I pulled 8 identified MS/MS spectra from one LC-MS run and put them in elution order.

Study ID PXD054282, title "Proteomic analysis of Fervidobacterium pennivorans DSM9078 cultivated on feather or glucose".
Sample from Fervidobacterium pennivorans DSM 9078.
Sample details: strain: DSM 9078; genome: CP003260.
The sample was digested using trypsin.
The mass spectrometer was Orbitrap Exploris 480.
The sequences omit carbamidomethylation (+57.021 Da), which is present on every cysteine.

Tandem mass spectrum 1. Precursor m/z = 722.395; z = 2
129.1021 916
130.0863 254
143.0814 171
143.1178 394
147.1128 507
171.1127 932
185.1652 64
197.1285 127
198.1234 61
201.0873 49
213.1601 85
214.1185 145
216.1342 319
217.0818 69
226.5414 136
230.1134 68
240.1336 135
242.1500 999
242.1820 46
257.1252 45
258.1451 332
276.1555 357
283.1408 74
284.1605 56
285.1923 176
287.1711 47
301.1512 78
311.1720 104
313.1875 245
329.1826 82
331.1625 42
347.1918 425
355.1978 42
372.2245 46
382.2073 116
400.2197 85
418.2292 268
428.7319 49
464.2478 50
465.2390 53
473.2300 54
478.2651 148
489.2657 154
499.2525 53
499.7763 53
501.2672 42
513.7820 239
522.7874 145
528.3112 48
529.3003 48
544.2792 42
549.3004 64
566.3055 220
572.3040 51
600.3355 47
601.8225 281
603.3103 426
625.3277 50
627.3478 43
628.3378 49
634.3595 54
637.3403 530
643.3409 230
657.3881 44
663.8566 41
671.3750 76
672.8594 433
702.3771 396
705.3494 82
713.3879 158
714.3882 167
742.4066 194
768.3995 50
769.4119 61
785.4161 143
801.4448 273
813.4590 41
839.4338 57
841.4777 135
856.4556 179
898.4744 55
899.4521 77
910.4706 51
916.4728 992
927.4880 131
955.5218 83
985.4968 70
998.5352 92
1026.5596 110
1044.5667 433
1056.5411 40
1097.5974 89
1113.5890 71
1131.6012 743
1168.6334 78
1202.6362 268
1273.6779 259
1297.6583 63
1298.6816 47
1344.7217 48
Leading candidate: VAAASKDVVNAAAEK
Confidence: 99%
Molecular formula: C61H106N18O22
Calculated monoisotopic mass: 1442.7729 Da
Taxon: Fervidobacterium pennivorans
Interpreted peaks:
147.1128 → y1
276.1555 → y2
347.1918 → y3
418.2292 → y4
489.2657 → y5
603.3103 → y6
702.3771 → y7
801.4448 → y8
916.4728 → y9
1044.5667 → y10
522.7874 → y10^2+
1131.6012 → y11
566.3055 → y11^2+
1202.6362 → y12
601.8225 → y12^2+
1273.6779 → y13
637.3403 → y13^2+
1344.7217 → y14
672.8594 → y14^2+
171.1127 → b2
242.1500 → b3
313.1875 → b4
400.2197 → b5
528.3112 → b6
643.3409 → b7
742.4066 → b8
841.4777 → b9
955.5218 → b10
478.2651 → b10^2+
1026.5596 → b11
513.7820 → b11^2+
1097.5974 → b12
549.3004 → b12^2+
1168.6334 → b13
129.1021 → y1-H2O
130.0863 → y1-NH3
258.1451 → y2-H2O
329.1826 → y3-H2O
899.4521 → y9-NH3
1113.5890 → y11-H2O
628.3378 → y13-H2O^2+
663.8566 → y14-H2O^2+
382.2073 → b5-H2O
625.3277 → b7-H2O
143.1178 → a2
285.1923 → a4
372.2245 → a5
713.3879 → parent-H2O^2+
143.0814 → internal AA
198.1234 → internal SK-H2O
201.0873 → internal AE
214.1185 → internal VN
216.1342 → internal SK
230.1134 → internal AAS
257.1252 → internal NAA
287.1711 → internal ASK
301.1512 → internal AAAS
331.1625 → internal SKD

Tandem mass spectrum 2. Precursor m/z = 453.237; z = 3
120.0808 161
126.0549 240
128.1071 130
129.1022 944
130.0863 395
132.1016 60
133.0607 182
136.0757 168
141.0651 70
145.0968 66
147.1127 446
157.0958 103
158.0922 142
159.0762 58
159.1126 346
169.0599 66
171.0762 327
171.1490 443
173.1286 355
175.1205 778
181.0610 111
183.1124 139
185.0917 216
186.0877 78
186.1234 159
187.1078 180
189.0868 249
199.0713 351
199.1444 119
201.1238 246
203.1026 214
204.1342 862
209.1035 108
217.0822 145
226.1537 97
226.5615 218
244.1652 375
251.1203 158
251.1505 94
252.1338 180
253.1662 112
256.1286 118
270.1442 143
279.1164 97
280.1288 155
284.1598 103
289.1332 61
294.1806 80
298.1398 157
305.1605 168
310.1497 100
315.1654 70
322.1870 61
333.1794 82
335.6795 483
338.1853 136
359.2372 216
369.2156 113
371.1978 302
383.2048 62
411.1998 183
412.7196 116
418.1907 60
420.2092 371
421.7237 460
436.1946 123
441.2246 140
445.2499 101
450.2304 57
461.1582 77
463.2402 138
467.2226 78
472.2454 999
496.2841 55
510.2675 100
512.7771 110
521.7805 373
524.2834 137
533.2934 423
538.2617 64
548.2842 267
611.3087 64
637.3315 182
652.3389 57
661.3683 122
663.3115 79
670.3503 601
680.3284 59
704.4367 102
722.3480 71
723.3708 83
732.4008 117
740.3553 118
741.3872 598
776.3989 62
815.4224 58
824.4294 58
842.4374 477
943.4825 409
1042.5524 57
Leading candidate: ESVVTTAHLSEGK
Confidence: 99%
Molecular formula: C57H96N16O22
Calculated monoisotopic mass: 1356.6885 Da
Taxon: Fervidobacterium pennivorans
Interpreted peaks:
147.1127 → y1
204.1342 → y2
333.1794 → y3
420.2092 → y4
533.2934 → y5
670.3503 → y6
335.6795 → y6^2+
741.3872 → y7
371.1978 → y7^2+
842.4374 → y8
421.7237 → y8^2+
943.4825 → y9
472.2454 → y9^2+
1042.5524 → y10
521.7805 → y10^2+
217.0822 → b2
129.1022 → y1-H2O
130.0863 → y1-NH3
186.1234 → y2-H2O
187.1078 → y2-NH3
315.1654 → y3-H2O
652.3389 → y6-H2O
824.4294 → y8-H2O
412.7196 → y8-H2O^2+
463.2402 → y9-H2O^2+
512.7771 → y10-H2O^2+
199.0713 → b2-H2O
298.1398 → b3-H2O
189.0868 → a2
171.1490 → internal VV-CO
173.1286 → internal VT-CO
183.1124 → internal VT-H2O
185.0917 → internal TT-H2O
199.1444 → internal VV
201.1238 → internal VT
203.1026 → internal TT
209.1035 → internal AH
251.1505 → internal HL
310.1497 → internal TAH
322.1870 → internal AHL
411.1998 → internal TTAH
467.2226 → internal HLSE
Probable second peptide in the scan: LRYDIAR, charge 2, m/z 453.76; its peaks: y1 175.1205, y3 359.2372, b4 548.2842, y5 637.3315, b5 661.3683, b6 732.4008

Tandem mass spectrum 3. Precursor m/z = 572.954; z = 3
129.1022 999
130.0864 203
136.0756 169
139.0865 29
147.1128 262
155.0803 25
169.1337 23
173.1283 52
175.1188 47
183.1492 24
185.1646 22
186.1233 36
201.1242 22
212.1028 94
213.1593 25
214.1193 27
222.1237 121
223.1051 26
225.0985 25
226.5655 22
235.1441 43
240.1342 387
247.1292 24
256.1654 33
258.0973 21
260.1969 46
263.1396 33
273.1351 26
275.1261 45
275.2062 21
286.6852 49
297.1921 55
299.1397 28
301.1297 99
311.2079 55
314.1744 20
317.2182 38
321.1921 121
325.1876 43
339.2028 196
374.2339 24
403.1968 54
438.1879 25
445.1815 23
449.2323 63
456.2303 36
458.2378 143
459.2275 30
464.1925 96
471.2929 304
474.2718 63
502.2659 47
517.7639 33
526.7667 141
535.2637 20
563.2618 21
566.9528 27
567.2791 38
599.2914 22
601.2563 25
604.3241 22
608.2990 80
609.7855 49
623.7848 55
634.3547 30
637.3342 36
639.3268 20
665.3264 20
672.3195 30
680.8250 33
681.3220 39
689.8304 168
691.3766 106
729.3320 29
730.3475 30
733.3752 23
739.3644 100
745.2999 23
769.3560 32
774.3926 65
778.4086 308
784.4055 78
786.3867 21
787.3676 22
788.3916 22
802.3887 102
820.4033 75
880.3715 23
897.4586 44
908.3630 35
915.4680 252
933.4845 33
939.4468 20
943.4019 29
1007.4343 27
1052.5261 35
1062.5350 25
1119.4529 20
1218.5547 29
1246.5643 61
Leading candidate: [Gln->pyro-Glu]-QKVYYHHSGYPGGLK
Confidence: 99%
Molecular formula: C81H113N21O21
Calculated monoisotopic mass: 1715.8420 Da
Taxon: Fervidobacterium pennivorans
Interpreted peaks:
147.1128 → y1
260.1969 → y2
317.2182 → y3
471.2929 → y5
634.3547 → y6
691.3766 → y7
778.4086 → y8
915.4680 → y9
458.2378 → y9^2+
1052.5261 → y10
526.7667 → y10^2+
608.2990 → y11^2+
689.8304 → y12^2+
739.3644 → y13^2+
240.1342 → b2
339.2028 → b3
502.2659 → b4
665.3264 → b5
802.3887 → b6
939.4468 → b7
1246.5643 → b10
623.7848 → b10^2+
729.3320 → b13^2+
129.1022 → y1-H2O
130.0864 → y1-NH3
897.4586 → y9-H2O
449.2323 → y9-H2O^2+
517.7639 → y10-H2O^2+
599.2914 → y11-H2O^2+
680.8250 → y12-H2O^2+
681.3220 → y12-NH3^2+
222.1237 → b2-H2O
223.1051 → b2-NH3
321.1921 → b3-H2O
311.2079 → a3
474.2718 → a4
637.3342 → a5
774.3926 → a6
566.9528 → parent-H2O^3+
567.2791 → parent-NH3^3+
155.0803 → internal PG
212.1028 → internal PGG
225.0985 → internal HS
235.1441 → internal VY-CO
247.1292 → internal HH-CO
263.1396 → internal VY
273.1351 → internal YH-CO
275.1261 → internal HH
301.1297 → internal YH
325.1876 → internal PGGL
438.1879 → internal YHH
445.1815 → internal HSGY
464.1925 → internal YYH
563.2618 → internal VYYH
136.0756 → imm Y

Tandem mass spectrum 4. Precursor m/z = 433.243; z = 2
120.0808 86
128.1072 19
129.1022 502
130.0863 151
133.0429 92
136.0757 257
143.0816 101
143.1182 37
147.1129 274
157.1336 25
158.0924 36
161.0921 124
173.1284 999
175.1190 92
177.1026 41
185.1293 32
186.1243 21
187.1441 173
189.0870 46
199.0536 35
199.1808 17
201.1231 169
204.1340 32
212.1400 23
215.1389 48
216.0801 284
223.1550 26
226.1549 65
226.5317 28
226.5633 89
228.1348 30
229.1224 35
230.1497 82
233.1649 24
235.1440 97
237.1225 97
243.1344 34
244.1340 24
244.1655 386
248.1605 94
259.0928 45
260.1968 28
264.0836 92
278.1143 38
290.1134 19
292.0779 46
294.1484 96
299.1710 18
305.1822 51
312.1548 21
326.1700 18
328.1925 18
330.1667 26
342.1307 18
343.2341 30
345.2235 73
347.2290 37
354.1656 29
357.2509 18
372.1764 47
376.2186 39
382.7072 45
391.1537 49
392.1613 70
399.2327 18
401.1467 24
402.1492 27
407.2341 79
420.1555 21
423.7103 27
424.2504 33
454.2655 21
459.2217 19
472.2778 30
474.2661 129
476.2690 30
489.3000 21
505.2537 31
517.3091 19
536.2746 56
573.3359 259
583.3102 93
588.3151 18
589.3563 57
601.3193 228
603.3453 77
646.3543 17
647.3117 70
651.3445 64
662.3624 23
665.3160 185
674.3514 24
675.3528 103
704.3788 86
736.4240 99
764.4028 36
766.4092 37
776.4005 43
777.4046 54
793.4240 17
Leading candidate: VYNLATGK
Confidence: 90%
Molecular formula: C39H64N10O12
Calculated monoisotopic mass: 864.4705 Da
Taxon: Fervidobacterium pennivorans
Interpreted peaks:
147.1129 → y1
204.1340 → y2
305.1822 → y3
376.2186 → y4
489.3000 → y5
603.3453 → y6
766.4092 → y7
129.1022 → y1-H2O
130.0863 → y1-NH3
186.1243 → y2-H2O
472.2778 → y5-NH3
235.1440 → a2
136.0757 → imm Y
Probable second peptide in the scan: CMVEVAR, charge 2, m/z 432.71; its peaks: y1 175.1190, b2 292.0779, y3 345.2235, y4 474.2661, y5 573.3359, y6 704.3788

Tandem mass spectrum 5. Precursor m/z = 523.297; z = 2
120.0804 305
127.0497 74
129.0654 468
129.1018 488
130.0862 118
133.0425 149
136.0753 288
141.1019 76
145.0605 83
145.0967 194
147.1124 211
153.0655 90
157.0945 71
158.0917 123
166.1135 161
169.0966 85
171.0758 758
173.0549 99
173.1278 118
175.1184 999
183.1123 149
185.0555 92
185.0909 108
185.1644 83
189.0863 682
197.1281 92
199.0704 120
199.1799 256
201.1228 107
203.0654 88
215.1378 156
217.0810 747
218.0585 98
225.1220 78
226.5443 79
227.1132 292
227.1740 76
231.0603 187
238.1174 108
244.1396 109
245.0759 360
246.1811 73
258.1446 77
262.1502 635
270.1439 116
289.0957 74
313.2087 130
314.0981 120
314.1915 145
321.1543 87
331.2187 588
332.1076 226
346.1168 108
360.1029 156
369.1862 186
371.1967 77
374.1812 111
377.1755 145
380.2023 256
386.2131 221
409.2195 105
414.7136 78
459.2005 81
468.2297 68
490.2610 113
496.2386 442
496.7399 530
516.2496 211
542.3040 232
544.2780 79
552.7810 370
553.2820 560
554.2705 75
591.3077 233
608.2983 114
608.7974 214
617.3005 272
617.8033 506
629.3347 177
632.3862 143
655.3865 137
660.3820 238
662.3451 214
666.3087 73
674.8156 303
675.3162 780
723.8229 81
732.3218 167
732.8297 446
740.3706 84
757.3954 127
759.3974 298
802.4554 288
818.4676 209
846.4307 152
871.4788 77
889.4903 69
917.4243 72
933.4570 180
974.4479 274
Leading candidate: SRFIGVPGGR
Confidence: 99%
Molecular formula: C46H76N16O12
Calculated monoisotopic mass: 1044.5829 Da
Taxon: Fervidobacterium pennivorans
Interpreted peaks:
175.1184 → y1
386.2131 → y4
542.3040 → y6
655.3865 → y7
802.4554 → y8
244.1396 → b2
660.3820 → b6
871.4788 → b9
158.0917 → y1-NH3
369.1862 → y4-NH3
227.1132 → b2-NH3
374.1812 → b3-NH3
632.3862 → a6
120.0804 → imm F

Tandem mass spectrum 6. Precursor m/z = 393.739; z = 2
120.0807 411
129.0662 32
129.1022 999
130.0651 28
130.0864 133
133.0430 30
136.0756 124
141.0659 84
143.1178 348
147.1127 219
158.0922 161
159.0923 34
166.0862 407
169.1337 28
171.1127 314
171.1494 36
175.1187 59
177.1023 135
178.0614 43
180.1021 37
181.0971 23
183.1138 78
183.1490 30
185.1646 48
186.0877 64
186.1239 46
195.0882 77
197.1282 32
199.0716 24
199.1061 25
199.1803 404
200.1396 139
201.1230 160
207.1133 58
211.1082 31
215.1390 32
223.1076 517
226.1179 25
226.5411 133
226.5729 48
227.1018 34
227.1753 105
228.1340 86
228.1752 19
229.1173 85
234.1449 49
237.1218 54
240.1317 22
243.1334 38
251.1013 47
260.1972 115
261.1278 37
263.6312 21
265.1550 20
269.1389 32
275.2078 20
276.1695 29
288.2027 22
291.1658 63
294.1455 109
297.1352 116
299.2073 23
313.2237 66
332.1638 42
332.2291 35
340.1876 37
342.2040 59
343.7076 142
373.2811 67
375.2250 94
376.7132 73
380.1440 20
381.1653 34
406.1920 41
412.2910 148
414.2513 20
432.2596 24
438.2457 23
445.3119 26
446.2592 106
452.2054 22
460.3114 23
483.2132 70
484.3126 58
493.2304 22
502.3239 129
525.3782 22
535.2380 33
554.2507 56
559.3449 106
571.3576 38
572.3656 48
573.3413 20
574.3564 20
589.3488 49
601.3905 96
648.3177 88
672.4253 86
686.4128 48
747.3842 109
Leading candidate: NAVELLK
Confidence: 90%
Molecular formula: C35H63N9O11
Calculated monoisotopic mass: 785.4647 Da
Taxon: Fervidobacterium pennivorans
Interpreted peaks:
147.1127 → y1
260.1972 → y2
373.2811 → y3
502.3239 → y4
601.3905 → y5
672.4253 → y6
186.0877 → b2
129.1022 → y1-H2O
130.0864 → y1-NH3
484.3126 → y4-H2O
158.0922 → a2
Probable second peptide in the scan: IM[Oxidation]AYIEIGKK, charge 3, m/z 394.56; its peaks: b2 261.1278, y2 275.2078, b3 332.1638, y3 332.2291, y4 445.3119, y5 574.3564

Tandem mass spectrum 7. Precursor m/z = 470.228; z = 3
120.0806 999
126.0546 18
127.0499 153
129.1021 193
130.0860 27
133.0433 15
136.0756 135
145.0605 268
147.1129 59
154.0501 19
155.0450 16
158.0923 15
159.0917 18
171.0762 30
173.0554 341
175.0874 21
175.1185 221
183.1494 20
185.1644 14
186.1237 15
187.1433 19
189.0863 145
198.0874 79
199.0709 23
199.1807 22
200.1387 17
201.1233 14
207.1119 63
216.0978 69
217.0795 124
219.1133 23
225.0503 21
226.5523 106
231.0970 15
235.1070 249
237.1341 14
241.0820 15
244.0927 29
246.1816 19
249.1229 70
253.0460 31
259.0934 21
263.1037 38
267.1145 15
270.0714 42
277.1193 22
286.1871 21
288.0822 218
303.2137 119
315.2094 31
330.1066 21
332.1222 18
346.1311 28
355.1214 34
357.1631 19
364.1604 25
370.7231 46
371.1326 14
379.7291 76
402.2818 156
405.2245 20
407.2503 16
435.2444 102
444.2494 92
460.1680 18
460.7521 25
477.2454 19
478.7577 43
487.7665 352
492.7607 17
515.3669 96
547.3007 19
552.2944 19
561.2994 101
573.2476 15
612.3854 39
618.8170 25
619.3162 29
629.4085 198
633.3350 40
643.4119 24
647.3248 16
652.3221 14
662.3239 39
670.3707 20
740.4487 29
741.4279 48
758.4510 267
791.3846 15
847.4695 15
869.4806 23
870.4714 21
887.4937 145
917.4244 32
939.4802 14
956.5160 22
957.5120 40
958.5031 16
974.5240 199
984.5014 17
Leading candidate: DGDFSEENLVKR
Confidence: 99%
Molecular formula: C59H93N17O23
Calculated monoisotopic mass: 1407.6630 Da
Taxon: Fervidobacterium pennivorans
Interpreted peaks:
175.1185 → y1
303.2137 → y2
402.2818 → y3
515.3669 → y4
629.4085 → y5
315.2094 → y5^2+
758.4510 → y6
379.7291 → y6^2+
887.4937 → y7
444.2494 → y7^2+
974.5240 → y8
487.7665 → y8^2+
561.2994 → y9^2+
618.8170 → y10^2+
647.3248 → y11^2+
173.0554 → b2
288.0822 → b3
158.0923 → y1-NH3
286.1871 → y2-NH3
612.3854 → y5-NH3
741.4279 → y6-NH3
370.7231 → y6-H2O^2+
869.4806 → y7-H2O
870.4714 → y7-NH3
435.2444 → y7-H2O^2+
956.5160 → y8-H2O
478.7577 → y8-H2O^2+
552.2944 → y9-H2O^2+
155.0450 → b2-H2O
270.0714 → b3-H2O
145.0605 → a2
189.0863 → internal SE-CO
199.0709 → internal SE-H2O
207.1119 → internal FS-CO
216.0978 → internal EN-CO
217.0795 → internal SE
231.0970 → internal EE-CO
235.1070 → internal FS
241.0820 → internal EE-H2O
244.0927 → internal EN
259.0934 → internal EE
263.1037 → internal DF
460.1680 → internal SEEN
120.0806 → imm F
619.3162 → y10^2+ 13C

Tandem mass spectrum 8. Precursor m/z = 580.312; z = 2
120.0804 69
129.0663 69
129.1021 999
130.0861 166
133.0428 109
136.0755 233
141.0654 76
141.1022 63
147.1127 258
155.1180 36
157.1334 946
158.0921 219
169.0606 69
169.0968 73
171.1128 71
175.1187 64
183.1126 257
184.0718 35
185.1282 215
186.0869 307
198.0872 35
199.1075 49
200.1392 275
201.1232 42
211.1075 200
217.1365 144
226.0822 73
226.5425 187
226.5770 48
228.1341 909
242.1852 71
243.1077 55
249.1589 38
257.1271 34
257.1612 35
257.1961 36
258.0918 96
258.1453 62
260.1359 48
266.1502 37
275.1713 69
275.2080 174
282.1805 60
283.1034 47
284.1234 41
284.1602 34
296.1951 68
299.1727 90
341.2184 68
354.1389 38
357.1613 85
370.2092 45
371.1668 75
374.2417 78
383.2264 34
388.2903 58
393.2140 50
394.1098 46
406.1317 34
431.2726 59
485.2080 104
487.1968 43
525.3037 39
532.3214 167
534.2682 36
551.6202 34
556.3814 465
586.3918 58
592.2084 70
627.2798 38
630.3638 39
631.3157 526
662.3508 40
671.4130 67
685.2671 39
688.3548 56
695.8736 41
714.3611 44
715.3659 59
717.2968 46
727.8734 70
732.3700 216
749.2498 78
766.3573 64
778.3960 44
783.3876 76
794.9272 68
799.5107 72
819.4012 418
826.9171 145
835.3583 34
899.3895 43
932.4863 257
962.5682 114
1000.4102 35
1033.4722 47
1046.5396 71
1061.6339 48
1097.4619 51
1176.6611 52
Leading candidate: LNLSTPCVQK
Confidence: 99%
Molecular formula: C49H86N14O16S
Calculated monoisotopic mass: 1158.6067 Da
Taxon: Fervidobacterium pennivorans
Interpreted peaks:
147.1127 → y1
275.1713 → y2
374.2417 → y3
534.2682 → y4
732.3700 → y6
819.4012 → y7
932.4863 → y8
228.1341 → b2
341.2184 → b3
129.1021 → y1-H2O
130.0861 → y1-NH3
257.1612 → y2-H2O
258.1453 → y2-NH3
714.3611 → y6-H2O
211.1075 → b2-NH3
200.1392 → a2
357.1613 → internal PCV
133.0428 → imm C(cam)